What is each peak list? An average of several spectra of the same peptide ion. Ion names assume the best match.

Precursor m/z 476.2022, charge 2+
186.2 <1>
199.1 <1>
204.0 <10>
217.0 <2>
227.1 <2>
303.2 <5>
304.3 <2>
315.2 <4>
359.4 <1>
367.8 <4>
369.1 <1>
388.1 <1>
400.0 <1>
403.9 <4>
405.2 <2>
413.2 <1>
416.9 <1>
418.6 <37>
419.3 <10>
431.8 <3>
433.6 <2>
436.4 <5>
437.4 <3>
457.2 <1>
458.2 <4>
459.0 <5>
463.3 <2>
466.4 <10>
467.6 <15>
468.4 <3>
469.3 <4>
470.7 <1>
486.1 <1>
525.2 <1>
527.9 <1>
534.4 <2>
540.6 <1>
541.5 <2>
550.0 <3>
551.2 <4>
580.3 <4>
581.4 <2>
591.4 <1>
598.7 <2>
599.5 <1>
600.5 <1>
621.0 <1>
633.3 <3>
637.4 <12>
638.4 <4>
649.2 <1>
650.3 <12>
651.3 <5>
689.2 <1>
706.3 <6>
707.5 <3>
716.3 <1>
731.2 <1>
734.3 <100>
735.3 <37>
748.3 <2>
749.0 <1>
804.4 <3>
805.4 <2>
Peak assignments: 204.0 is y2 +GK, 303.2 is y3 +V, 466.4 is y4 +Y, 580.3 is y5 +N, 637.4 is y6 +G, 804.4 is y7 +S(+79.97), 315.2 is b2 +FS(+79.97), 748.3 is b6, 706.3 is y7-H3PO4, 217.0 is b2-H3PO4, 551.2 is b5-H3PO4, 650.3 is b6-H3PO4, 638.4 is y6 iso1, 651.3 is b6-H3PO4 iso1
First choice: FS(+79.97)GNYVGK
How sure: 0.99
Monoisotopic mass: 950.3899 Da
Explained intensity: 22%
Order taken from the database: G7-K8

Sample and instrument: The sample is from Plasmodium falciparum. Frag. method: CID. Expect fragment mass errors of up to 0.5 m/z.